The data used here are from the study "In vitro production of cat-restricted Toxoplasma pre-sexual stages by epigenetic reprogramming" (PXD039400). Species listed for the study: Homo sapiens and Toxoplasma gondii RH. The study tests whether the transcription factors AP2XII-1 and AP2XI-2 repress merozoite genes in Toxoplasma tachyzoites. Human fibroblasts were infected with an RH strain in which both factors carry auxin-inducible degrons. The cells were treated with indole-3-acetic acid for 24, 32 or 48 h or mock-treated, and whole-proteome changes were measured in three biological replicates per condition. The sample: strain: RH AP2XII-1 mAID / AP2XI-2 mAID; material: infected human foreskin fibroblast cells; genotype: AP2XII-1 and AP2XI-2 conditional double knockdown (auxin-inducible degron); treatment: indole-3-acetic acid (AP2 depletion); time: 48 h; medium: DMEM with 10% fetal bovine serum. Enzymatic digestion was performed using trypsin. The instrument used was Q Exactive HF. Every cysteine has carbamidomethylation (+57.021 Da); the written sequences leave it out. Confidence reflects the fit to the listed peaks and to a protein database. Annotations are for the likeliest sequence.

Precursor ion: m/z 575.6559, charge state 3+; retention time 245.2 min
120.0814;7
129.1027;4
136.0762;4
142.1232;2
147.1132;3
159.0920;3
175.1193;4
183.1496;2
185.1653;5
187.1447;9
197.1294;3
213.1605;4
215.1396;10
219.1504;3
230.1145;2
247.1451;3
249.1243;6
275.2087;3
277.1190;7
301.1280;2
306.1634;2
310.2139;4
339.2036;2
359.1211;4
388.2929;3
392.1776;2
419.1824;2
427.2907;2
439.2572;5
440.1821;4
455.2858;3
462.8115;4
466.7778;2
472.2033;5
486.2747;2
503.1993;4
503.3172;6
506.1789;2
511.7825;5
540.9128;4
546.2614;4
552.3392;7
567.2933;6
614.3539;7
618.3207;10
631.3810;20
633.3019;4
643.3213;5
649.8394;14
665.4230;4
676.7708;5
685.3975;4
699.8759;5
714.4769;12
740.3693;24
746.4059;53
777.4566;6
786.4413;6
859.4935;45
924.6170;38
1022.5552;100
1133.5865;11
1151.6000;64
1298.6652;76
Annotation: {"y1 +K": 147.1132, "y2 +K": 275.2087, "y3 +L": 388.2929, "y4 +D": 503.3172, "y5 +Q": 631.3810, "y6 +D": 746.4059, "y7 +L": 859.4935, "y8 +Y": 1022.5552, "y8^2": 511.7825, "y9 +E": 1151.6000, "y10 +F": 1298.6652, "y10^2": 649.8394, "b2 +LT": 215.1396, "b4 +LV": 427.2907, "y1-H2O": 129.1027, "y5-NH3": 614.3539, "y9-H2O": 1133.5865, "y9-H2O^2": 567.2933, "b2-H2O": 197.1294, "b3-H2O": 310.2139, "b6-H2O": 685.3975, "a2": 187.1447, "internal-LV-CO": 185.1653, "internal-LV": 213.1605, "internal-VF-CO": 219.1504, "internal-VF": 247.1451, "internal-FE-CO": 249.1243, "internal-FE": 277.1190, "internal-DQD": 359.1211, "internal-FEY": 440.1821, "internal-LDQD": 472.2033, "imm(F)": 120.0814, "imm(Y)": 136.0762}
Match: LTLVFEYLDQDLKK
Confidence in the match: 0.99
PTMs: none | Elemental formula: C81H129N17O24 | Intensity explained: 74% | Backbone bonds with an ion: 11 of 13 | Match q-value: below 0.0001 | Source protein: Cyclin-dependent kinase 2 homolog (BN1205_071520, A0A0F7V6V4) | Location: 75-88 | Species: Toxoplasma gondii